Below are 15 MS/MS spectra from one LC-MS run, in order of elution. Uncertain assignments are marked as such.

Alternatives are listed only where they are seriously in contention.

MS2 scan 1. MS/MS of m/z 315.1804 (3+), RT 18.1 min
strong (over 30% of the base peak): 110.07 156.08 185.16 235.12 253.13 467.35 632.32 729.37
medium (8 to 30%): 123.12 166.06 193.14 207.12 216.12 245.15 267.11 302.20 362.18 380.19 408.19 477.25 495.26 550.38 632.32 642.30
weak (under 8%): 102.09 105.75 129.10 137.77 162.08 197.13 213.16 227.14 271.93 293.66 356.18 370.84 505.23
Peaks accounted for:
- imm(H), 110.07
- y1, 156.08
- a2, 185.16
- internal VP, 197.13
- b2, 213.16
- y2-H2O, 235.12
- y2, 253.13
- internal HE, 267.11
- y6-H2O++, 356.18
- internal HEL-H2O, 362.18
- internal HEL, 380.19
- y4-H2O, 477.25
- y4, 495.26
- y5, 632.32
- y6, 729.37
Matches:
#1 LVPHELPH via the M+2 peak (confidence 0.99)
Mods: none; Intensity explained: 63%; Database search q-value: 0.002

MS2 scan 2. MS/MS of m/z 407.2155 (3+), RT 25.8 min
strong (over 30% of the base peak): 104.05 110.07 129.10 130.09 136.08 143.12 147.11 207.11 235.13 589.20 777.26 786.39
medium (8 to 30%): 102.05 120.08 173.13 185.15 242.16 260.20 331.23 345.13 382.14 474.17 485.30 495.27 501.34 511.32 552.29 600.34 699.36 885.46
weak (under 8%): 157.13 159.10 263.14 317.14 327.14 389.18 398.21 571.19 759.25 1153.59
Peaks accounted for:
- imm(H), 110.07
- imm(F), 120.08
- y1-H2O, 129.10
- y1-NH3, 130.09
- imm(Y), 136.08
- a2, 143.12
- y1, 147.11
- y4, 398.21
- y5, 495.27
- y6, 552.29
- y7, 699.36
- y8, 786.39
- y9, 885.46
Matches:
#1 VAYVSFGPHGGK via the M+1 peak (confidence 0.99)
Mods: none; Intensity explained: 44%; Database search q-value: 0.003

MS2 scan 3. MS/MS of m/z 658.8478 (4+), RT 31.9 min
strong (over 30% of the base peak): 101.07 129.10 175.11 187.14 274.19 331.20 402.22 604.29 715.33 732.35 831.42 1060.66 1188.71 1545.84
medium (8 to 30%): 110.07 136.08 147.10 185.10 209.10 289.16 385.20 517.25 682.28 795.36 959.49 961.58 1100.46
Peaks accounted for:
- imm(Q), 101.07
- imm(H), 110.07
- y3, 331.20
- y5, 517.25
- y6, 604.29
- y7-NH3, 715.33
- y7, 732.35
- y8, 831.42
- y9, 959.49
- b8, 961.58
- b9, 1060.66
- b10, 1188.71
- b13, 1545.84
Matches:
#1 IKEVLQHLVQNN(deam)QQQVQSDAPSK (confidence 0.45)
#2 IKEVLQHLVQN(deam)NQQQVQSDAPSK (confidence 0.25)
#3 IKEVLQHLVQNNQ(deam)QQVQSDAPSK (confidence 0.10)

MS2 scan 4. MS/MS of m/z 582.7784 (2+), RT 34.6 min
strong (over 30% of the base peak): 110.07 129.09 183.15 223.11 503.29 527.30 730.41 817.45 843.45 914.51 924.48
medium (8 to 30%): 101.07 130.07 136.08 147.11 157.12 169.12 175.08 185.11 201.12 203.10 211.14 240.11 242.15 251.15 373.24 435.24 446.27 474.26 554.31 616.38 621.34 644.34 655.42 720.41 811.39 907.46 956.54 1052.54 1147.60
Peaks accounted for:
- y4, 446.27
- y5, 503.29
- y6, 616.38
- y7, 730.41
- y8, 817.45
- y9, 914.51
Matches:
#1 TC(mmts)PSNLGTGLR (confidence 0.99)
Mods: methylthio (MMTS) blocking on C2; Intensity explained: 24%; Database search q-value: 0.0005; Specificity: one end was not made by the enzyme

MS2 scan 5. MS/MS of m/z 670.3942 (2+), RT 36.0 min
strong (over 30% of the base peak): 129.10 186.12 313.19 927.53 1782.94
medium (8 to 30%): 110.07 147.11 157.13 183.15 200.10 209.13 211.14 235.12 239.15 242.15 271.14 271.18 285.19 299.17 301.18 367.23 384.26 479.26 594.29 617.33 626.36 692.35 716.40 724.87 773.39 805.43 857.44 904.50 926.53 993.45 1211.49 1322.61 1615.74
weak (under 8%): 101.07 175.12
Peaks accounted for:
- y1-H2O, 129.10
- a2, 157.13
- b3, 242.15
- a4, 285.19
- b4, 313.19
- y7, 617.33
- y8, 716.40
- y10, 926.53
- y10 isotope, 927.53
Matches:
#1 LAGAVPIVTAGSPGK via the M+2 peak (confidence 0.90)
Mods: none; Intensity explained: 36%; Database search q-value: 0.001

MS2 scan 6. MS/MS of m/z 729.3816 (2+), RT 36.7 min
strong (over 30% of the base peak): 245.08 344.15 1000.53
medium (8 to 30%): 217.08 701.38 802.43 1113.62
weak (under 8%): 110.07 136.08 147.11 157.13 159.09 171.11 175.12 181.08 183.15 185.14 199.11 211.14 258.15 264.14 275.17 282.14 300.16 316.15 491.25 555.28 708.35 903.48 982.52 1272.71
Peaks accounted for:
- y1, 147.11
- internal PT-CO, 171.11
- internal LP-CO, 183.15
- internal PT, 199.11
- internal LP, 211.14
- a2, 217.08
- b2, 245.08
- y2-NH3, 258.15
- y2, 275.17
- internal PTT-H2O, 282.14
- internal PTT, 300.16
- a3, 316.15
- b3, 344.15
- y4, 491.25
- internal PISEQ, 555.28
- y6, 701.38
- y7, 802.43
- y8, 903.48
- y9-H2O, 982.52
- y9, 1000.53
- y10, 1113.62
Matches:
#1 DEVLPTTPISEQK via the M+1 peak (confidence 0.99)
Mods: none; Intensity explained: 93%; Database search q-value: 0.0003

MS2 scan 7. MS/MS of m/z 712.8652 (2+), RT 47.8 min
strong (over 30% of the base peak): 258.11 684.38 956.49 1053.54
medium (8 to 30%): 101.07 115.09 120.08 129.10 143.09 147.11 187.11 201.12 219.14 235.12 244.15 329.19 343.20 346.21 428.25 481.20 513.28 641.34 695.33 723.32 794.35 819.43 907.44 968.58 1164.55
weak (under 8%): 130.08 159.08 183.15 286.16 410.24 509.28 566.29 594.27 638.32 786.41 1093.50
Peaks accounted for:
- a2, 115.09
- y1, 147.11
- b3, 258.11
- internal PHMDI, 594.27
- y7, 819.43
- y8, 956.49
- y9, 1053.54
- b10, 1093.50
Matches:
#1 AADIPHMDIEALK via the M+1 peak (confidence 0.99)
Mods: none; Intensity explained: 38%; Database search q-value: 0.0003

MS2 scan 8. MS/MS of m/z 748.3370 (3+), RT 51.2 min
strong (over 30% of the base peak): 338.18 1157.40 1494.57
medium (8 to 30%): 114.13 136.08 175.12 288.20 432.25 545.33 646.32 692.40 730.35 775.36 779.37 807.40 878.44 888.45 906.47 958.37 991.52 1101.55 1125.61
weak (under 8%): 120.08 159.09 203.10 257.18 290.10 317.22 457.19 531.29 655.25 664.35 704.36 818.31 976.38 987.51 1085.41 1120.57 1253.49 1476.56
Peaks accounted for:
- imm(Y), 136.08
- y2, 288.20
- y4, 531.29
- y5, 646.32
- b6, 655.25
- y6, 775.36
- b7, 818.31
- y7, 888.45
- b9-H2O, 958.37
- b9, 976.38
- y8, 987.51
- y9, 1101.55
- b11, 1253.49
Matches:
#1 MHGVDDYASYNVLEDQDLR via the M+3 peak (confidence 0.99)
Mods: none; Intensity explained: 28%; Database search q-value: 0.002

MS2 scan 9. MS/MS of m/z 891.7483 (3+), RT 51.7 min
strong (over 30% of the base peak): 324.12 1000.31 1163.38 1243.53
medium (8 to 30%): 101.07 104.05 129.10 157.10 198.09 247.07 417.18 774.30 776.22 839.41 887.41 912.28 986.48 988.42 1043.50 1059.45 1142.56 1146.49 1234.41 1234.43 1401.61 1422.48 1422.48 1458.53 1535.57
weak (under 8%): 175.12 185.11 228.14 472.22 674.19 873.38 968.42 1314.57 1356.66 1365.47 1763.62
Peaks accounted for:
- imm(Q), 101.07
- y1-H2O, 129.10
- y7, 839.41
- b8, 887.41
- b9, 986.48
- y8, 988.42
- b10, 1043.50
- y9, 1059.45
- b11, 1142.56
- y10, 1146.49
- y11, 1243.53
- y12, 1314.57
- y13, 1401.61
Matches:
#1 VKDDSN(deam)NLVGVQSAPSAC(mmts)GYTLEEK via the M+2 peak (confidence 0.45)
#2 VKDDSNN(deam)LVGVQSAPSAC(mmts)GYTLEEK via the M+2 peak (confidence 0.40)

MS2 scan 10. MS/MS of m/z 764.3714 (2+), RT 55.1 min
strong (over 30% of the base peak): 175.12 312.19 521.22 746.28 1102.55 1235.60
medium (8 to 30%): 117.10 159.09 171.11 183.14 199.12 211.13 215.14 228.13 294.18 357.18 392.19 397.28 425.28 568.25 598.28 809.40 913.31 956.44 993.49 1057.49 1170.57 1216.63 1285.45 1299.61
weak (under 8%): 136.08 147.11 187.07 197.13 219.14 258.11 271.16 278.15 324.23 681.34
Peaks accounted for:
- y1, 175.12
- b2, 228.13
- b3, 357.18
- y4, 568.25
- y5, 681.34
- y6, 809.40
- y7, 956.44
- y8-CH4SO, 993.49
- y8, 1057.49
- y9, 1170.57
- y10-CH4SO, 1235.60
- y10, 1299.61
Matches:
#1 VQELTM(ox)QLFMDR via the M+1 peak (confidence 0.99)
Mods: oxidation on M6; Intensity explained: 25%; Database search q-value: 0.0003

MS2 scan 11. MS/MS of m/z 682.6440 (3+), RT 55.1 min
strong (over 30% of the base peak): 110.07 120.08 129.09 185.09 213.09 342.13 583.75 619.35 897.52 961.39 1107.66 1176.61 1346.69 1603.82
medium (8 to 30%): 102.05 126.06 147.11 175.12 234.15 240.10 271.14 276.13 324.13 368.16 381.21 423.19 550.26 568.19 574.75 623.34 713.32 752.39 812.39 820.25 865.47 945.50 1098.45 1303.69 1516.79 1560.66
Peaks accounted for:
- imm(H), 110.07
- imm(F), 120.08
- y1, 175.12
- b2-NH3, 240.10
- b3-NH3, 368.16
- y4, 550.26
- y5, 713.32
- y6, 812.39
- y7, 961.39
- y8, 1098.45
- y12, 1560.66
Matches:
#1 QQQVDVTFHC(mmts)VYPYDR via the M+2 peak (confidence 0.90)
Mods: methylthio (MMTS) blocking on C10; Intensity explained: 24%; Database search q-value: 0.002

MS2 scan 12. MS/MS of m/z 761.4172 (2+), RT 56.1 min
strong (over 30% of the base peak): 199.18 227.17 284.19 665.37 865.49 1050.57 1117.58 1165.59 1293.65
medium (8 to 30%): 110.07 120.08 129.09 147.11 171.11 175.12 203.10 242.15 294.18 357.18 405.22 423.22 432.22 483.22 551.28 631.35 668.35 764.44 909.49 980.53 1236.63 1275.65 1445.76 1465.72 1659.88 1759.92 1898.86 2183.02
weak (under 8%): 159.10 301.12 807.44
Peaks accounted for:
- imm(F), 120.08
- y1, 147.11
- internal LG, 171.11
- a2, 199.18
- b2, 227.17
- internal IQ, 242.15
- b3, 284.19
- y2, 294.18
- internal GADG, 301.12
- internal LGAD, 357.18
- y3-H2O, 405.22
- y3, 423.22
- y4, 551.28
- y9, 1050.57
- y10, 1165.59
- y11, 1236.63
- y12-H2O, 1275.65
- y12, 1293.65
Matches:
#1 LLGADGQ(deam)TVIQEFK via the M+2 peak (confidence 0.65)
#2 LLGADGQTVIQEFK via the M+3 peak (confidence 0.20)

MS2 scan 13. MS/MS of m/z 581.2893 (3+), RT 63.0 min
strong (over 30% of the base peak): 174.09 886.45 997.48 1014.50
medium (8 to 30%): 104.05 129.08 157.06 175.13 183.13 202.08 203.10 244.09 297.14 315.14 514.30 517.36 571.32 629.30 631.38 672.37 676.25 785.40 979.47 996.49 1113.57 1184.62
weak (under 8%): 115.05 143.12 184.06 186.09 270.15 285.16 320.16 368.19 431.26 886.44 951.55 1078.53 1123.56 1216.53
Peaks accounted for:
- imm(M), 104.05
- a2, 174.09
- internal NA, 186.09
- b2, 202.08
- internal EN, 244.09
- internal NAV, 285.16
- y4, 514.30
- y5, 571.32
- y6, 672.37
- y7-H2O, 785.40
- y8, 886.45
- y9-H2O, 996.49
- y9-NH3, 997.48
- y9, 1014.50
- y10, 1113.57
- y11, 1184.62
Matches:
#1 NSIENAVQT(-h2o)MTGPLER (confidence 0.50)
#2 NSIENAVQTMT(-h2o)GPLER (confidence 0.15)

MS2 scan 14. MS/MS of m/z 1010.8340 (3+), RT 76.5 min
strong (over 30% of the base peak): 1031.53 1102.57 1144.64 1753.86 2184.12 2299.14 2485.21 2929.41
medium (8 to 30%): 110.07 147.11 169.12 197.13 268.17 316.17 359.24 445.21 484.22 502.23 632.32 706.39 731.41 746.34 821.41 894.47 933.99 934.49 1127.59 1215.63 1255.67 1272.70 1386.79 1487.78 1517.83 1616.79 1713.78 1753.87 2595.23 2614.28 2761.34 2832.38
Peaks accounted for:
- imm(H), 110.07
- b2, 197.13
- b3, 268.17
- internal PAF, 316.17
- y3, 359.24
- internal PAFE, 445.21
- internal PAFEG, 502.23
- y6, 632.32
- y7, 731.41
- y8, 894.47
- y17++, 933.99
- y17++ isotope, 934.49
- y9, 1031.53
- y10, 1102.57
- y11, 1215.63
- y14, 1487.78
- y15, 1616.79
- y16, 1753.86
- y20, 2184.12
- y21, 2299.14
- y23, 2485.21
- y24, 2614.28
- y25, 2761.34
- y26, 2832.38
- y27, 2929.41
Matches:
#1 VPAFEGEN(deam)GFLIHESNAIAHYVGTDALR via the M+2 peak (confidence 0.90)
Mods: deamidation on N8; Intensity explained: 66%

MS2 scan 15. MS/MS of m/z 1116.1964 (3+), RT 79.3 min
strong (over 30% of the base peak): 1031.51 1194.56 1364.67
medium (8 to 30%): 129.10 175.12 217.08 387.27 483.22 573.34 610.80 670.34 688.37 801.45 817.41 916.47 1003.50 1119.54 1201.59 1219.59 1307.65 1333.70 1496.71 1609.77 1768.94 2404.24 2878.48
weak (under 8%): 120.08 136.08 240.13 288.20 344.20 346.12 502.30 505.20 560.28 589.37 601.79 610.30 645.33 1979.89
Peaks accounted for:
- imm(F), 120.08
- imm(Y), 136.08
- y1, 175.12
- b2, 217.08
- y2, 288.20
- internal PVF, 344.20
- b3, 346.12
- y3, 387.27
- y4, 502.30
- y5, 573.34
- b11-NH3++, 601.79
- b11++, 610.30
- b11++ isotope, 610.80
- y11-H2O++, 645.33
- b6, 670.34
- y6, 688.37
- y7, 801.45
- b7, 817.41
- y8, 916.47
- b9, 1003.50
- y9, 1031.51
- y10, 1194.56
- b11, 1219.59
- y11, 1307.65
- y12, 1364.67
Matches:
#1 TDEKPVFSVDTVANSENM(ox)GIYDDIDADVLR via the M+2 peak (confidence 0.85)
Mods: oxidation on M18; Intensity explained: 74%; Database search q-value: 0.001

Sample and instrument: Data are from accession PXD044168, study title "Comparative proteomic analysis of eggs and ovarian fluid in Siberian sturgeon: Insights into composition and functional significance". The biological source of the sample is Acipenser baerii. Digestion: trypsin. Instrument for these spectra: Orbitrap Exploris 480.